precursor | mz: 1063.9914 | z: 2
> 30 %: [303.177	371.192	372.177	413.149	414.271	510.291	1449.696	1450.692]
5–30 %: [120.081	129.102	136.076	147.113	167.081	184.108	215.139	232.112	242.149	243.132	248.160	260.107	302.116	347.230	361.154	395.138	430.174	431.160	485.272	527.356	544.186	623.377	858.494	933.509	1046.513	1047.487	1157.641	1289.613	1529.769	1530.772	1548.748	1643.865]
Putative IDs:
1) QMTSMVGNETDFYLYVTK, very strong
Molecular formula: C94H143N21O31S2; Theoretical neutral mass: 2125.9700 Da; Precursor mass error: -0.8 ppm; Bond coverage: 10 of 17; Neutral mass: 2125.968 Da; Stretches of unproven order: Q1-M2, S4-M5, G7-D11, F12-Y13
Fragment assignments: 147.11 y1, 248.16 y2, 347.23 y3, 510.29 y4, 623.38 y5, 933.51 y7, 1449.70 y12, 1548.75 y13, 260.11 b2, 361.15 b3, 129.10 y1-H2O, 430.17 b4-H2O, 431.16 b4-NH3, 232.11 a2, 120.08 imm(F), 136.08 imm(Y), 1450.69 y12 13C

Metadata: Sample conditions: organism: Metallosphaera javensis; material: whole cells; treatment: none (host monoculture). Digest: trypsin. The instrument in this experiment was Orbitrap Exploris 480; ions were fragmented by HCD.